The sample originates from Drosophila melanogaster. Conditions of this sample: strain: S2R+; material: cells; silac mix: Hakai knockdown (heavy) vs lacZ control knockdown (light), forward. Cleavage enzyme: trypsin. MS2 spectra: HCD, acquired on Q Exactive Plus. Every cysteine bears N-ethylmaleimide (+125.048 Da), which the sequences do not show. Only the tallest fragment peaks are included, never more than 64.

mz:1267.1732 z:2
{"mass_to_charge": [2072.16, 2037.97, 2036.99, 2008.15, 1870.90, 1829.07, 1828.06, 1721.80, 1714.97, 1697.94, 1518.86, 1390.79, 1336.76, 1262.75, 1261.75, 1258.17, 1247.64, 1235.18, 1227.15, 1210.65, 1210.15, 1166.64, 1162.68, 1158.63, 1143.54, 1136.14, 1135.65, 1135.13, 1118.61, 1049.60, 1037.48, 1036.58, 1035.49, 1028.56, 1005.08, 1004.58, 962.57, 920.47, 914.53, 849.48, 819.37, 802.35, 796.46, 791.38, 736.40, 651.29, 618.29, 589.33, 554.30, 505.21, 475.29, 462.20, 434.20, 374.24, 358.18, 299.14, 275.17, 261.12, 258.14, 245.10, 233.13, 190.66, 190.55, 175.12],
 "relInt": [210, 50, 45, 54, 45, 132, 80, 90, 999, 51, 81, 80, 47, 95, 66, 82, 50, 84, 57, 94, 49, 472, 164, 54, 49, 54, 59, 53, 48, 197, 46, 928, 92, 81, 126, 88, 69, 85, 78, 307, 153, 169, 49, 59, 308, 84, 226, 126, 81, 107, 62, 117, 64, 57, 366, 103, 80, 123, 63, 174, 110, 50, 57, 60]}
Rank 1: NSPYPM(ox)LPVQEVLSIIFNTVQK
Certainty: secure, 99%
Theoretical neutral mass: 2532.3298 Da
Error: +0.8 ppm
Backbone bonds with an ion: 18 of 21
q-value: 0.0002
Protein's organism: Drosophila melanogaster
Neutral mass: 2532.332 Da
Residues the ladder does not order: P5-M6, P8-V9, Q21-K22
Peak assignments: int(PY-CO) 233.13, int(PM(ox)) 245.10, y_2-NH3 258.14, int(PY) 261.12, y_2 275.17, b_3 299.14, int(PYP) 358.18, y_3 374.24, a_4 434.20, b_4 462.20, y_4 475.29, int(PYPM(ox)) 505.21, int(PM(ox)LPV) 554.30, y_5 589.33, int(PYPM(ox)L) 618.29, y_6 736.40, a_7 791.38, b_7-NH3 802.35, b_7 819.37, y_7 849.48, y_16++ 914.53, y_8 962.57, y_18-CH4SO++ 1004.58, y_18-CH4SO++ 13C 1005.08, y_18++ 1036.58, y_9 1049.60, b_10 1143.54, y_10 1162.68, y_20++ 1166.64, y_21++ 1210.15, y_21++ 13C 1210.65, precursor-CH4SO++ 1235.18, precursor-H2O++ 1258.17, y_11 1261.75, y_11 13C 1262.75, y_12 1390.79, y_13 1518.86, y_15-NH3 1697.94, y_15 1714.97, y_16 1828.06, y_16 13C 1829.07, y_18-CH4SO 2008.15, y_18 2072.16